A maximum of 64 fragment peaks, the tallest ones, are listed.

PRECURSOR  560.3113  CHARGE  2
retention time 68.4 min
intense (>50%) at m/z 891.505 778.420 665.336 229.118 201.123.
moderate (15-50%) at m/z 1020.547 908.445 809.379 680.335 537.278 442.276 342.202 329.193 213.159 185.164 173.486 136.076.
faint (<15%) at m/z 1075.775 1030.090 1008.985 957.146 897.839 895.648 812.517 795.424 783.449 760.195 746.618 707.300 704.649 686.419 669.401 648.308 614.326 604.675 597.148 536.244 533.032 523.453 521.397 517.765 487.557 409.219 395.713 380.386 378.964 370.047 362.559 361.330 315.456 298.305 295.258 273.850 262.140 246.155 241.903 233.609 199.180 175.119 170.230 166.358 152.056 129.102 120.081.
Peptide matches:
  VELLQQYAR (0.99)
Matched intensity: 51% | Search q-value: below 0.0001 | Source protein: ATP citrate synthase (CHLRE_02g088600v5, A0A2K3E135) | Protein positions: 500-508 | Observed mass: 1118.608 Da | Order not fixed by the main ion series: none
Annotated peaks: 175.119 = y1; 246.155 = y2; 409.219 = y3; 537.278 = y4; 665.336 = y5; 778.420 = y6; 891.505 = y7; 1020.547 = y8; 229.118 = b2; 342.202 = b3; 648.308 = y5-NH3; 201.123 = a2; 136.076 = imm. Y

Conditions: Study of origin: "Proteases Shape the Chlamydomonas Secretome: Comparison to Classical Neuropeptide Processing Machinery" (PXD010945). The sample was obtained from Chlamydomonas reinhardtii. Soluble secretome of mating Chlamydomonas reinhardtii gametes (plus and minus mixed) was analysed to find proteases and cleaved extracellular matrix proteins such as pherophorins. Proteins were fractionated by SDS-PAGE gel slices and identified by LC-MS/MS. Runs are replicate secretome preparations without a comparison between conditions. Conditions of this sample: material: soluble secretome of mating gametes; extract: SDS-PAGE gel slice, tryptic digest. Protease for the digest: trypsin. For these measurements the instrument was Orbitrap Fusion.